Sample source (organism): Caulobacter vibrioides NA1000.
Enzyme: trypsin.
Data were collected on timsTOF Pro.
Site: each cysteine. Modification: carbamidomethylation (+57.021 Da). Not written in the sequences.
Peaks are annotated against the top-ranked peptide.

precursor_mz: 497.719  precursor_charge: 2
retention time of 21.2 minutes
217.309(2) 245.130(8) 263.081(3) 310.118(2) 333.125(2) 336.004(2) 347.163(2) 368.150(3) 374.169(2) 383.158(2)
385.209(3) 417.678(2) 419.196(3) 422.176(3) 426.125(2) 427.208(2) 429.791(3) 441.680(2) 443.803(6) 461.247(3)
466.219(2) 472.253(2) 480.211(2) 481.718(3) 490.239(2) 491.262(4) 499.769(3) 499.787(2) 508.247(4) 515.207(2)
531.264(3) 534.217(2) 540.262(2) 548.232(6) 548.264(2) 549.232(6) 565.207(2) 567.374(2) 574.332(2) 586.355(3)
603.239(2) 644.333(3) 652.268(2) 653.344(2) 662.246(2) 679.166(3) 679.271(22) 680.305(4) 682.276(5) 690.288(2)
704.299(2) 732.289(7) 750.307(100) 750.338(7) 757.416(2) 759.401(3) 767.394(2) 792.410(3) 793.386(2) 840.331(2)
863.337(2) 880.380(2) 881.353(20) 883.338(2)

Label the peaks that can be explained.
y(3) +RDE	419.196
y(4) +E	548.232
y(5) +M	679.271
y(6) +A	750.307
y(7) +M	881.353
b(2) +LM	245.130
y(5)-NH3	662.246
y(6)-H2O	732.289
y(7)-H2O	863.337

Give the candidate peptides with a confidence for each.
LMAMERDE [secure, 99%]

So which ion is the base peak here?
It is y(6) at m/z 750.307: the last 6 residues (AMERDE), charge 1+.

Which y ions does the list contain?
y3, y4, y5, y6 and y7.

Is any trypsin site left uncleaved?
n = 1; after R6.